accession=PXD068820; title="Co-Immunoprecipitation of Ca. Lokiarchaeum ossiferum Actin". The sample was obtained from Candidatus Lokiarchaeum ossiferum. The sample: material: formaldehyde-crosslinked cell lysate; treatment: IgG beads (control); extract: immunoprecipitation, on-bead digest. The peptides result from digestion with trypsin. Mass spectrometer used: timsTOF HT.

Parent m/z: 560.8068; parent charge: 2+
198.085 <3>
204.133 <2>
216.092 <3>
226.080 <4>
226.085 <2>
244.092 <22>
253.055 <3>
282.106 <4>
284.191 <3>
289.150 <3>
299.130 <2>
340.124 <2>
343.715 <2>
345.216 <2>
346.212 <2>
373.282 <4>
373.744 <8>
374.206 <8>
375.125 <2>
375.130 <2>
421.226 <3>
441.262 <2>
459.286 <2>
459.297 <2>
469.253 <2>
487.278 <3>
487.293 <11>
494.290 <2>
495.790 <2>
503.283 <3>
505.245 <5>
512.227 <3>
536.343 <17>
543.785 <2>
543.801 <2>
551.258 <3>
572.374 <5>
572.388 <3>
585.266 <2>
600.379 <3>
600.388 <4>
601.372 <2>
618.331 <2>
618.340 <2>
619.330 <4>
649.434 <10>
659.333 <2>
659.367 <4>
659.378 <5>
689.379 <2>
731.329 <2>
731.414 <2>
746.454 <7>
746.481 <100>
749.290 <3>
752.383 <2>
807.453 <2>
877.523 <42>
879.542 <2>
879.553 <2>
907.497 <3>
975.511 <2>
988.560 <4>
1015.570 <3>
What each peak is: 373.282 -> y3 | 536.343 -> y4 | 649.434 -> y5 | 746.481 -> y6 | 373.744 -> y6^2 | 877.523 -> y7 | 244.092 -> b2 | 375.130 -> b3 | 585.266 -> b5 | 988.560 -> y8-NH3 | 226.080 -> b2-H2O | 374.206 -> internal-PLY | 487.293 -> internal-PLYI | 505.245 -> internal-MPLY | 600.379 -> internal-PLYIL
Best match: DQMPLYILK
Conf.: 99%
PTMs: none
Precursor error: -0.7 ppm
Intensity explained: 64%
Bonds covered: 5 of 8
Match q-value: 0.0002
Protein's organism: Candidatus Lokiarchaeum